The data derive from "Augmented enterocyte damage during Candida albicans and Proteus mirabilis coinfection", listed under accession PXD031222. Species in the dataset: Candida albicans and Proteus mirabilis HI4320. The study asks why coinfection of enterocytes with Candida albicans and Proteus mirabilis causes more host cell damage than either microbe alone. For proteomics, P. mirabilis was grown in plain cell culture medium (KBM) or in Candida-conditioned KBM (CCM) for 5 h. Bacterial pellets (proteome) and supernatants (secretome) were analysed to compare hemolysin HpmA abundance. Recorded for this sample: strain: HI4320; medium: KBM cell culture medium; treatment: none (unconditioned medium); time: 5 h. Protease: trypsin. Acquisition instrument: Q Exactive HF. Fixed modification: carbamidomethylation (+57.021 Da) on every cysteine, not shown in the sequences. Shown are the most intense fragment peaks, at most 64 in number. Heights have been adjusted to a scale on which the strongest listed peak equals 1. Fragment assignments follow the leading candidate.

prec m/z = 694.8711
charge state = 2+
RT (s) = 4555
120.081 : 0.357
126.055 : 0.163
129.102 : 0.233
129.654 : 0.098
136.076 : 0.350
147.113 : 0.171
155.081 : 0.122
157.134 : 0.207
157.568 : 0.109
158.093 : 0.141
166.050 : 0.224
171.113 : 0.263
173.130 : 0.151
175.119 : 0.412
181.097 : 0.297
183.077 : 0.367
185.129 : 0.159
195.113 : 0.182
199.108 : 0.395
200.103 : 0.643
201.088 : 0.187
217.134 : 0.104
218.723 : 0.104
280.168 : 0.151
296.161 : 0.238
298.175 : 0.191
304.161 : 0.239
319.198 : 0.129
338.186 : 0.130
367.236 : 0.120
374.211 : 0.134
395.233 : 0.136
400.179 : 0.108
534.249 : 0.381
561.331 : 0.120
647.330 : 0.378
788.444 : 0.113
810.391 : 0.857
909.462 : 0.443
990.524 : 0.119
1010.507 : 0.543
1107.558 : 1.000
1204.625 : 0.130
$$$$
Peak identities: 175.119 y1 | 374.211 y3 | 534.249 y4 | 647.330 y5 | 810.391 y6 | 909.462 y7 | 1010.507 y8 | 1107.558 y9 | 1204.625 y10 | 185.129 b2 | 158.093 y1-NH3 | 561.331 b6-H2O | 157.134 a2 | 171.113 internal-PT-CO | 181.097 internal-PT-H2O | 195.113 internal-PP | 199.108 internal-PT | 200.103 internal-QA | 280.168 internal-PTV-H2O | 296.161 internal-PPT | 298.175 internal-PTV | 136.076 imm. Y
Leading candidate: IAPPTVYLCQAR
Assignment confidence: high, 99%
Other candidates: nothing close
Modifications: only the fixed ones | Precursor mass error: -0.4 ppm | Explained intensity: 69% | Backbone bonds with an ion: 9 of 11 | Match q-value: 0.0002 | Organism: Proteus mirabilis | Neutral mass: 1387.728 Da | Order not fixed by the main ion series: I1-A2, Q10-A11